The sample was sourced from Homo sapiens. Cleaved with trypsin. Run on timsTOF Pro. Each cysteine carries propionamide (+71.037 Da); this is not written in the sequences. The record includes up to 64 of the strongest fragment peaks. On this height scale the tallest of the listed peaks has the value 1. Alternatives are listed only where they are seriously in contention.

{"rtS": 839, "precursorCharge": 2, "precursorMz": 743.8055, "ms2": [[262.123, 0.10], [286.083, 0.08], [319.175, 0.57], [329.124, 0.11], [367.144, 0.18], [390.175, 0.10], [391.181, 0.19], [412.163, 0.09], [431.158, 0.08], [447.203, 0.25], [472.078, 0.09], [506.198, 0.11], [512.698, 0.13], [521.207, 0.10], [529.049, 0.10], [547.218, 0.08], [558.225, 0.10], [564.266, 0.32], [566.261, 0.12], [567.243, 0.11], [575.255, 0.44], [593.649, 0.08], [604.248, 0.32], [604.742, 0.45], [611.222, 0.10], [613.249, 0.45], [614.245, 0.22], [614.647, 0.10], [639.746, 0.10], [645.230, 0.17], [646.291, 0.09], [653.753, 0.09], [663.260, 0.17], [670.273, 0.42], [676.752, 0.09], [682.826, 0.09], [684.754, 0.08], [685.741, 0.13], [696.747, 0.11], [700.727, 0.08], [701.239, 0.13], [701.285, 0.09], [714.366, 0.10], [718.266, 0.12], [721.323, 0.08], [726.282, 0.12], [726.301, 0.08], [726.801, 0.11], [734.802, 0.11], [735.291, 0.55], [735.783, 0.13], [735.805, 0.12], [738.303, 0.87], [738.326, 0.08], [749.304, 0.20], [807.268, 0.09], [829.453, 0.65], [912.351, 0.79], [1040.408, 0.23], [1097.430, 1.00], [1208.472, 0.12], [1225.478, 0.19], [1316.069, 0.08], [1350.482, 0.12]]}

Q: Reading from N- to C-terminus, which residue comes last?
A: Residue: arginine (R).

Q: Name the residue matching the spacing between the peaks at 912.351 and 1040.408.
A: Gap of 128.057 observed, consistent with residue mass 128.059 for glutamine (Q).

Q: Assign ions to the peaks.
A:
y3 +GSR: 319.18
y5 +CA: 564.27
y6 +C: 738.30
y7 +C: 912.35
y8 +Q: 1040.41
y9 +G: 1097.43
y10++ +Q: 613.25
y11++ +N: 670.27
b2 +FN: 262.12
b3 +Q: 390.18
b4 +G: 447.20
b5 +Q: 575.26
b6 +C: 749.30
b10: 1225.48
y10-NH3: 1208.47
y10-H2O++: 604.25
y10-NH3++: 604.74
b5-NH3: 558.23
parent-H2O++: 734.80
parent-NH3++: 735.29

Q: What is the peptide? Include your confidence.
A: FNQGQCCCAGSR (prob. 0.99)